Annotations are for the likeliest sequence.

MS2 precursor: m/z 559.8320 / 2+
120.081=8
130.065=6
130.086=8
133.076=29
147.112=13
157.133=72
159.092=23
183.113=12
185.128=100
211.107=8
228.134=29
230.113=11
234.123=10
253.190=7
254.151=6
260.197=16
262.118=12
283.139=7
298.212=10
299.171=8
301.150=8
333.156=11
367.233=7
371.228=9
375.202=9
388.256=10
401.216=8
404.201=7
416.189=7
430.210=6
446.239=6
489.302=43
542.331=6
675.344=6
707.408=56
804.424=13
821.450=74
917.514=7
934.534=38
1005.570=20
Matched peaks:
y1+ +K	147.11
y2+ +I	260.20
y3+ +Q	388.26
y4+ +T	489.30
y6+ +FA	707.41
y7+ +N	821.45
y8+ +L	934.53
y9+ +A	1005.57
b2+ +LA	185.13
b3+ +L	298.21
y1-NH3+	130.09
y3-NH3+	371.23
y5-H2O+	542.33
y7-NH3+	804.42
y8-NH3+	917.51
a2+	157.13
int(LN)	228.13
int(TQ)	230.11
int(NF-CO)	234.12
int(NF)	262.12
int(ATQ-H2O)	283.14
int(ALN)	299.17
int(ATQ)	301.15
int(NFA)	333.16
int(LNF)	375.20
int(ALNF)	446.24
imm. F	120.08
Sequence: LALNFATQIK
ID confidence: 0.99
Alternative assignments: none close
Calculated monoisotopic mass: 1117.6495 Da
Bonds covered: 8 of 9
Protein match: Protein diaphanous homolog 2 (DIAPH2, O60879)
Location: 674-683
Protein's organism: Homo sapiens

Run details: Source organism: Homo sapiens. Enzymatic digestion was performed using trypsin. MS instrument: Q Exactive | fragmentation: HCD.